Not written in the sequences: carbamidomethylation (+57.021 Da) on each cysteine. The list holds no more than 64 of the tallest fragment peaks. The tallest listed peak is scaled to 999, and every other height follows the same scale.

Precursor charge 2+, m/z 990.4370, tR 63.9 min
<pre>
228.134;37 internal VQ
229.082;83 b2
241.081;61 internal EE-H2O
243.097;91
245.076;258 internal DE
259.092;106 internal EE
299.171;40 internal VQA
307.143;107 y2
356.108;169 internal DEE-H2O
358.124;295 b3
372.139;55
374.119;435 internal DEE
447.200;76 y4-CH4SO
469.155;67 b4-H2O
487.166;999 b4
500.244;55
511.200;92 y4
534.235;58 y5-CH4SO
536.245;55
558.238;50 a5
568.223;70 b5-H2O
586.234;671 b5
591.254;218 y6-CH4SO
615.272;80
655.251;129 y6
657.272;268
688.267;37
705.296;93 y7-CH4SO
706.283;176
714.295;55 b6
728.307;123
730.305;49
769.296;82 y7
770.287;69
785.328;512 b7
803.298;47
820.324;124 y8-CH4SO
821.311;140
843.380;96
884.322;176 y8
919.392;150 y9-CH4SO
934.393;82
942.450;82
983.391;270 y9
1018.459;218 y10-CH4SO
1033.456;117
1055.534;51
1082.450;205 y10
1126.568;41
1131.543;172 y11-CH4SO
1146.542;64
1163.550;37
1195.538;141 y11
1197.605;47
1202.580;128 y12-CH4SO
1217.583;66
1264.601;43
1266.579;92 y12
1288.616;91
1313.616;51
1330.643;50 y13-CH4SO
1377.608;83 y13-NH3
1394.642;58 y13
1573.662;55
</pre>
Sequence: [Acetyl]-ADEEVQALVVDNGSGM[Oxidation]CK - 99%
Formula: C79H130N22O33S2; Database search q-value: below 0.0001; Taxon: Schistosoma mansoni; Measured neutral mass: 1978.859 Da; Residues the ladder does not order: A1-D2, G13-S14, G15-M16, C17-K18

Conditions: The origin of the sample is Schistosoma mansoni. Experimental condition: material: esophageal fragment of adult worm; time: adult, 45 days after mouse infection. Proteolytic enzyme: trypsin. MS used: Q Exactive HF.